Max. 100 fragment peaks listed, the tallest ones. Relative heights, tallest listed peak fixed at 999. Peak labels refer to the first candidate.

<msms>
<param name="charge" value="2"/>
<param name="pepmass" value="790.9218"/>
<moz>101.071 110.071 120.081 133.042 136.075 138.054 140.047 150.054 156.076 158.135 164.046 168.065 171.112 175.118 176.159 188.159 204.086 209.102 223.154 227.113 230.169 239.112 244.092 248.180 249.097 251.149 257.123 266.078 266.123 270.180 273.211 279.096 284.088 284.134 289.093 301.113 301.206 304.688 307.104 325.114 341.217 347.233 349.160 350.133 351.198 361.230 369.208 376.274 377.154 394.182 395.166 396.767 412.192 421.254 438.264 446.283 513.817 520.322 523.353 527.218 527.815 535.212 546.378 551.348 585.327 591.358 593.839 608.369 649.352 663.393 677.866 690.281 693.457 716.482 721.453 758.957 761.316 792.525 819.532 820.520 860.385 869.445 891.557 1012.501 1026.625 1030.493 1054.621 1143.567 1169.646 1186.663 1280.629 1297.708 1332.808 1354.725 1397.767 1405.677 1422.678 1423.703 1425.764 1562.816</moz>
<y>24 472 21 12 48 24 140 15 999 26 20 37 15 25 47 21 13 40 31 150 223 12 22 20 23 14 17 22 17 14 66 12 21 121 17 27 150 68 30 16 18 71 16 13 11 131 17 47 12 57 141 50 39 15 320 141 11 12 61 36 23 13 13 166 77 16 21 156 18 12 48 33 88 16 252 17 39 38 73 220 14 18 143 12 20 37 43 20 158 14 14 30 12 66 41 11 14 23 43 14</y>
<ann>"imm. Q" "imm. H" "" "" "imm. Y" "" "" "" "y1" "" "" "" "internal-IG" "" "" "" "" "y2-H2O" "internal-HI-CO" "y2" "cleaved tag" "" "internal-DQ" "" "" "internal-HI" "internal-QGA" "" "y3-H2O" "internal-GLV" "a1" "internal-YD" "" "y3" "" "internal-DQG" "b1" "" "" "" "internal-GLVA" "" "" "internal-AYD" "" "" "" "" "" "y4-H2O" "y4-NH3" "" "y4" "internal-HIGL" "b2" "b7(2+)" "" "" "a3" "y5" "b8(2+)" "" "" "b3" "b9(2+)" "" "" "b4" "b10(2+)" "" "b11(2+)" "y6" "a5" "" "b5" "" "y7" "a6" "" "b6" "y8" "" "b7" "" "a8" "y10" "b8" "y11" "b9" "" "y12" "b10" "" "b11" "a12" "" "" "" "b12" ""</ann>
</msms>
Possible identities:
* [TMT6plex]-AHIGLVAYDQGAH	99%
PTMs: a TMT 6/10/11-plex tag on the N-terminus | Elemental formula: C68[13C]4H110N19[15N]O20 | Share of listed intensity explained: 80% | Cleavages seen: 12 of 12 | From protein: Uncharacterized protein (NEMVEDRAFT_v1g207295, A7S5X4) | Protein positions: 313-325 | Protein's organism: Nematostella vectensis | Observed mass: 1579.829 Da | Peptide ends: one end was not made by the enzyme | Residues whose order the peaks leave open: none

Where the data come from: Organism(s): Nematostella vectensis. Sample conditions: material: decellularized mesoglea (extracellular matrix). The enzyme used for digestion was trypsin. MS instrument: Q Exactive.